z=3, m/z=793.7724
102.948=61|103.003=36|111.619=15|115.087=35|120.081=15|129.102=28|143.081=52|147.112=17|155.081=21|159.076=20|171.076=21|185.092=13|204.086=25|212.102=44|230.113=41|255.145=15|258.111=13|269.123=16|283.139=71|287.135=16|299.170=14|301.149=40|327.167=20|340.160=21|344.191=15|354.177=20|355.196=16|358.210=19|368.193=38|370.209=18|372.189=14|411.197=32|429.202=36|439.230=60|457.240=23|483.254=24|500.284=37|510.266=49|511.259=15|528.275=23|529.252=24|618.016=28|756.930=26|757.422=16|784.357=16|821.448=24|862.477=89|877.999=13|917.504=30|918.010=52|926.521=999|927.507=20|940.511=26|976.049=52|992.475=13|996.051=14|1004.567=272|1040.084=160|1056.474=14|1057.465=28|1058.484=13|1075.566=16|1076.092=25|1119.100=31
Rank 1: AASAAGVPLEASGEQVRLQRQIK (90%)
PTMs: none
Chemical formula: C101H175N33O33
Monoisotopic mass: 2378.3030 Da
Intensity explained: 73%
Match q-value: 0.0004
Source protein: Centrosomal protein of 170 kDa protein B (CEP170B, Q9Y4F5)
Protein positions: 369-391
Species: Homo sapiens
Observed mass: 2378.295 Da
Matched peaks:
- a2, 115.087
- y1-H2O, 129.102
- b2, 143.081
- y1, 147.112
- internal-AS, 159.076
- b3-H2O, 212.102
- b3, 230.113
- b4-H2O, 283.139
- internal-SAAG, 287.135
- internal-AAGV, 299.170
- b4, 301.149
- a5, 344.191
- b5-H2O, 354.177
- b5, 372.189
- b6-H2O, 411.197
- b6, 429.202
- a7, 500.284
- b7-H2O, 510.266
- b7, 528.275
- y13++, 756.930
- y14++, 821.448
- y15++, 877.999
- y16-H2O++, 917.504
- y16-NH3++, 918.010
- y16++, 926.521
- y17++, 976.049
- y18-NH3++, 996.051
- y18++, 1004.567
- y19++, 1040.084
- y21++, 1119.100

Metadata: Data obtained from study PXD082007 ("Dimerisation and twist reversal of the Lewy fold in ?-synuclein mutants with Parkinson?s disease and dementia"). The sample derives from Homo sapiens. Sample details: material: brain; extract: sarkosyl-insoluble fraction; method: label-free LC-MS/MS, Q Exactive Plus. The protein sample was treated with trypsin for digestion. MS/MS fragmentation: HCD.